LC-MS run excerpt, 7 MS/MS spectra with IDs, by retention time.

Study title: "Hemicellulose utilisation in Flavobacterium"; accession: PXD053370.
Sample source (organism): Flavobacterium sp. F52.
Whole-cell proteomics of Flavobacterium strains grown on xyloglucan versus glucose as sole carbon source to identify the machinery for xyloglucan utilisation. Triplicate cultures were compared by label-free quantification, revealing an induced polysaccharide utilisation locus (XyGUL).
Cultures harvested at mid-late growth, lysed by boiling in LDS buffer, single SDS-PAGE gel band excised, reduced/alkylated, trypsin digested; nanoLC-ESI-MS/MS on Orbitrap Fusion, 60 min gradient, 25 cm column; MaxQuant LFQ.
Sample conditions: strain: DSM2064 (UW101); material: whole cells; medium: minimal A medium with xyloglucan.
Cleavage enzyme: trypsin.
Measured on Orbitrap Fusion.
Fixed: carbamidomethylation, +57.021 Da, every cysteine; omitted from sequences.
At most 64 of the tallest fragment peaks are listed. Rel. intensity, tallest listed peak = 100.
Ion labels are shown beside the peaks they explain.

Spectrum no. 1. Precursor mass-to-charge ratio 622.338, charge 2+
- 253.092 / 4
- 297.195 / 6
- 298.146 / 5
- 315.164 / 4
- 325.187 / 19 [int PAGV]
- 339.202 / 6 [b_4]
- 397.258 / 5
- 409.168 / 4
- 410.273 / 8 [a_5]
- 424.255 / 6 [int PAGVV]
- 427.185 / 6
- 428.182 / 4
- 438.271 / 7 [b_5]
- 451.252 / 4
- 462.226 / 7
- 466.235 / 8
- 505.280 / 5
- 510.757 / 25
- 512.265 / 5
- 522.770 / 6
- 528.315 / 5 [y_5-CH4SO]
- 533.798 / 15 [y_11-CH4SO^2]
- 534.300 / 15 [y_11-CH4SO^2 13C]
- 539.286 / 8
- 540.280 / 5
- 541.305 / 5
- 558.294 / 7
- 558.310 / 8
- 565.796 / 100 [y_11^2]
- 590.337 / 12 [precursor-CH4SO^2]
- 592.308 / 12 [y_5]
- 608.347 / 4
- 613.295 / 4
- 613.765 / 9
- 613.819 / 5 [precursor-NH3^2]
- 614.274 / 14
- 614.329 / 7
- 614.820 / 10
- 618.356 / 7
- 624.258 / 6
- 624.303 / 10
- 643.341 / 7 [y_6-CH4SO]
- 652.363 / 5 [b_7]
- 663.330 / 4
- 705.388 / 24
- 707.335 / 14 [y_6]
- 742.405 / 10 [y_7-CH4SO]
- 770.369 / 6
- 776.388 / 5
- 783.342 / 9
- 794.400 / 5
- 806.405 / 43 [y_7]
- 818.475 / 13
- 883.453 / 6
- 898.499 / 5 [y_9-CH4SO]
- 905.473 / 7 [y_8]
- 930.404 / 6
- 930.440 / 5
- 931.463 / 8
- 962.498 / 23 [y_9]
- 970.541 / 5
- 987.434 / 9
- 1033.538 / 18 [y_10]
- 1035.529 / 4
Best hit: IPAGVVDGM(ox)QLK
Chance of being right: 0.99
Matched intensity: 52% | Bond coverage: 7 of 11 | Residues the ladder does not order: G8-K12

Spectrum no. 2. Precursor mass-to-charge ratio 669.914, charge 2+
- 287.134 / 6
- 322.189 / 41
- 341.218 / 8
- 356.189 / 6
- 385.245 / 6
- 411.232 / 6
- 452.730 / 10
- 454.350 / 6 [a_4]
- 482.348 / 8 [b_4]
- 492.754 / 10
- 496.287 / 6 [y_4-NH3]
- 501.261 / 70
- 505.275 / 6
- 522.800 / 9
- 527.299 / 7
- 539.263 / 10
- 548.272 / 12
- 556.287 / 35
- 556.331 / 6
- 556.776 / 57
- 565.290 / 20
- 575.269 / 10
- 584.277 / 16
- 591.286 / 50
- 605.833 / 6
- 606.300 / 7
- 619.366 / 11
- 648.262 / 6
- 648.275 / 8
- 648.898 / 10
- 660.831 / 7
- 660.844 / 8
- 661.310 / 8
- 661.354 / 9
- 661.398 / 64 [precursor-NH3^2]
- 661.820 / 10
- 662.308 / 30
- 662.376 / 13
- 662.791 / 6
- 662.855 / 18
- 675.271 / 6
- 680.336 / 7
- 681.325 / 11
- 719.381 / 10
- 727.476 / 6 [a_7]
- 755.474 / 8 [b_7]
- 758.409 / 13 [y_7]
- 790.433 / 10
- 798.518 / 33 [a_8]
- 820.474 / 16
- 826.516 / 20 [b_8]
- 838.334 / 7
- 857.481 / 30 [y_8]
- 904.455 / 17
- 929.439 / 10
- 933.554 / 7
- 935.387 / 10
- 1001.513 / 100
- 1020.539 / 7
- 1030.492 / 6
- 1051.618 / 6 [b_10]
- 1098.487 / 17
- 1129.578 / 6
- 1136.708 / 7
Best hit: RIVIVSSAPQIR
Chance of being right: 0.90
Matched intensity: 20% | Bond coverage: 5 of 11 | Residues the ladder does not order: R1-I4, P9-Q10, I11-R12

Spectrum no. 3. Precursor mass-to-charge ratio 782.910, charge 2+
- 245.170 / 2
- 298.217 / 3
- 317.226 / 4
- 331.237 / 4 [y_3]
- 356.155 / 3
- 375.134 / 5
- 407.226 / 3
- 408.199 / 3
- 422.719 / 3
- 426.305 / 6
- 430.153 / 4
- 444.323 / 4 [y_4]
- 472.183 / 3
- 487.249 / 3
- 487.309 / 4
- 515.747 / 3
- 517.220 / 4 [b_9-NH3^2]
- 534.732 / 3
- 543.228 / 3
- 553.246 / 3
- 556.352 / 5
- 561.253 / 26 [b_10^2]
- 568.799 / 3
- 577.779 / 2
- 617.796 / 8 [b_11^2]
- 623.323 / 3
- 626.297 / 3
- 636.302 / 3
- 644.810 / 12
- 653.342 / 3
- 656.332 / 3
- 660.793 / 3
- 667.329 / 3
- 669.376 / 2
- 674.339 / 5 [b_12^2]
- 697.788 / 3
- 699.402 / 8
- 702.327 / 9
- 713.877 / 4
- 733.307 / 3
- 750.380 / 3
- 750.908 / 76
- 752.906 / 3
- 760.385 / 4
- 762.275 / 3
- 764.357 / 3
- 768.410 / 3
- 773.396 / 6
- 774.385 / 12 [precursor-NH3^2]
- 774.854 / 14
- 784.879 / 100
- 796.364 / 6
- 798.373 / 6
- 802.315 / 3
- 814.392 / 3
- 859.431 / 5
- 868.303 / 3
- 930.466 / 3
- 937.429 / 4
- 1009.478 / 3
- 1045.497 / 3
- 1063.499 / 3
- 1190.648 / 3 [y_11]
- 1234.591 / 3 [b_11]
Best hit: AM(ox)RPSETFNAIIAK
Chance of being right: 0.90
Matched intensity: 15% | Bond coverage: 4 of 13 | Residues the ladder does not order: A1-R3, P4-A10, A13-K14

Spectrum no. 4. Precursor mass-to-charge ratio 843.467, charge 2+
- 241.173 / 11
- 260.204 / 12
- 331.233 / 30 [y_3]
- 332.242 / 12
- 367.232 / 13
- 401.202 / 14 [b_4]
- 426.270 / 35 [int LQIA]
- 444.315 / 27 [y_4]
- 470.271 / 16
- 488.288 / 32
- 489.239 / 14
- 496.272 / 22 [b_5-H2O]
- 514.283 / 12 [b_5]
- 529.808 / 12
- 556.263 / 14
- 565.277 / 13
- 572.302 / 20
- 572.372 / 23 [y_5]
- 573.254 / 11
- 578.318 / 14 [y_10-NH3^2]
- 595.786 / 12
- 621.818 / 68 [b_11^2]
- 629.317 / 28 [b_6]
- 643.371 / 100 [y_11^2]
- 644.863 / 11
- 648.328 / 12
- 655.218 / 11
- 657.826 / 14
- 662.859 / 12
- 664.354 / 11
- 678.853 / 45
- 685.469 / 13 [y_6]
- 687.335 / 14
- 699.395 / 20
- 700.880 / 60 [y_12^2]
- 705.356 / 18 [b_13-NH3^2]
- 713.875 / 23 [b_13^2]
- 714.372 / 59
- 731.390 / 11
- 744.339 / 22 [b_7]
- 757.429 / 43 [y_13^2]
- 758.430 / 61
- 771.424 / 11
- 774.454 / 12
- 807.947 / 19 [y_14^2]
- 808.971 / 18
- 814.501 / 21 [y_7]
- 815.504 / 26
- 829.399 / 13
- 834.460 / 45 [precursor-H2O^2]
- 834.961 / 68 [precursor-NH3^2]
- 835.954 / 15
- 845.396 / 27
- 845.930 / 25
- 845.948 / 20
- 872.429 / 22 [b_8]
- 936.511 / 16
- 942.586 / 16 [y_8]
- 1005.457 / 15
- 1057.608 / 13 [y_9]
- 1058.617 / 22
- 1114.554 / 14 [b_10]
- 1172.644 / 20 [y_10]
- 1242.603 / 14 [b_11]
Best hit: ATIDLDDKELQIAIK
Chance of being right: 0.99
Matched intensity: 54% | Bond coverage: 13 of 14 | Residues the ladder does not order: I14-K15

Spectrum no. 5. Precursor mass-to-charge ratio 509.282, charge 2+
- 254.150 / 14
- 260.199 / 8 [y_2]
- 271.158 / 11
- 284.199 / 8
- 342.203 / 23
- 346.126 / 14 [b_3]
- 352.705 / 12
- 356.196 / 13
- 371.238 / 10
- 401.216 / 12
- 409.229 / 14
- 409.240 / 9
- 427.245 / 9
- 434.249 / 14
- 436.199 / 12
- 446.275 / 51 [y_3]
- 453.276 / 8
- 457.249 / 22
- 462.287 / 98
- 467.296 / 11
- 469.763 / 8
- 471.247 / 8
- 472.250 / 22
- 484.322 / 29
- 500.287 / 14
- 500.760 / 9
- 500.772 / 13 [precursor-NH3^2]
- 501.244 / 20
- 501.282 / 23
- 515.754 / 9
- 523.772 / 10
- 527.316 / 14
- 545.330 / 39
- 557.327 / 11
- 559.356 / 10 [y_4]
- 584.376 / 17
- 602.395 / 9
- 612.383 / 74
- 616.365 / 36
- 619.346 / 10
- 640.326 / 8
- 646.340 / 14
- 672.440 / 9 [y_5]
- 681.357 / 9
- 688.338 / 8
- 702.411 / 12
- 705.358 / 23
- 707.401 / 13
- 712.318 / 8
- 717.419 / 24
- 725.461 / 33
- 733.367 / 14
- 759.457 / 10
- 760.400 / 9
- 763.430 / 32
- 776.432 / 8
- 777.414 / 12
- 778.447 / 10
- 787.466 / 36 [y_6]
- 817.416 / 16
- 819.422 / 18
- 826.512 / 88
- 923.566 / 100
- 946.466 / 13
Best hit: TEDLIWLK
Chance of being right: 0.90
Matched intensity: 11% | Bond coverage: 5 of 7 | Residues the ladder does not order: T1-E2, L7-K8

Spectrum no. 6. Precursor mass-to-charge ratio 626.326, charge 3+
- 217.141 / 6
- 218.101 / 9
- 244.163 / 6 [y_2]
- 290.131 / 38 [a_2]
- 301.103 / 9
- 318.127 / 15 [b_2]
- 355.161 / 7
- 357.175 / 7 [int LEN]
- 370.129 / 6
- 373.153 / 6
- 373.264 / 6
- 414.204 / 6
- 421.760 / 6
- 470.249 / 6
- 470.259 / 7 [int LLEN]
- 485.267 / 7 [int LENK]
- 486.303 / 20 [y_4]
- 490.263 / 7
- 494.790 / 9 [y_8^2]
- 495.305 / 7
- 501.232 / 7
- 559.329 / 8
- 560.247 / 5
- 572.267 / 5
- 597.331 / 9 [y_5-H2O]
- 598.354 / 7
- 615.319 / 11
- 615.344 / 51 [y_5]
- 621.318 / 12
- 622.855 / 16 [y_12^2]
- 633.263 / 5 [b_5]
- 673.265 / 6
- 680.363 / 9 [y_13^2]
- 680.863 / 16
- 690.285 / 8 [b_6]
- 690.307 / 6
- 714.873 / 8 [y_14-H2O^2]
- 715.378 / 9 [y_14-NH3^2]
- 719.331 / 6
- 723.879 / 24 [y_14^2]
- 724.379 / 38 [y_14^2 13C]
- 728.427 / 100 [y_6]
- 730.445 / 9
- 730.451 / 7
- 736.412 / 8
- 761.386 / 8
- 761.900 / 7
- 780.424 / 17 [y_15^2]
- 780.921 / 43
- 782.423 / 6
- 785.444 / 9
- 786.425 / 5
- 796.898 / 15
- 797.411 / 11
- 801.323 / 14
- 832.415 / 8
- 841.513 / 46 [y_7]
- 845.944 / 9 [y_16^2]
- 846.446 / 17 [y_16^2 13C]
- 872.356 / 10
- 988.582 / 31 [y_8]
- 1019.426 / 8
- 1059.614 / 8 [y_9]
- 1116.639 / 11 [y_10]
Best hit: WMLSDGAGAFLLENKPK
Chance of being right: 0.99
Matched intensity: 61% | Bond coverage: 14 of 16 | Residues the ladder does not order: N14-K15, P16-K17

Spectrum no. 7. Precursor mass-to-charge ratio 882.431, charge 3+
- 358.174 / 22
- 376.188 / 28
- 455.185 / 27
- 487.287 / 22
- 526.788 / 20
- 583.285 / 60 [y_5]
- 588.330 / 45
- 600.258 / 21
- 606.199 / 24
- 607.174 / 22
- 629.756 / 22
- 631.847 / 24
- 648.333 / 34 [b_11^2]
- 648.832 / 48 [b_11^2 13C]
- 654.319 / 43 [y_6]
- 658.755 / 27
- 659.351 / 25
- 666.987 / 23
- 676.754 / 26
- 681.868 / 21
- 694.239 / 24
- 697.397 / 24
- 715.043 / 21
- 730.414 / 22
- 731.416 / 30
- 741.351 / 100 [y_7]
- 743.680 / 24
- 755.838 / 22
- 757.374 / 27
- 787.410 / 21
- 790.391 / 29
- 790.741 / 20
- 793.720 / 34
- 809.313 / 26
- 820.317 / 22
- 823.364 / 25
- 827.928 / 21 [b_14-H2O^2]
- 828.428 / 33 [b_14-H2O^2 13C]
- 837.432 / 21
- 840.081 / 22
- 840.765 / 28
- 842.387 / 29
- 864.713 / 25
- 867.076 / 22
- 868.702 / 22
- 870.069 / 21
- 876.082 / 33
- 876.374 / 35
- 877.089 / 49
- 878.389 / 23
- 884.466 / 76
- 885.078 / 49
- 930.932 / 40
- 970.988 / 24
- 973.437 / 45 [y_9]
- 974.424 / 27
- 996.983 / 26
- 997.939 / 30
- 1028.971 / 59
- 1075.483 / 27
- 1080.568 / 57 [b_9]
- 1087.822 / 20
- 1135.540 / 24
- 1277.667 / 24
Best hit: KENFTISFINTIYTMTSASSSFR
Chance of being right: 0.90
Matched intensity: 22% | Bond coverage: 6 of 22 | Residues the ladder does not order: K1-I9, N10-T11, I12-T14, M15-T16, S19-R23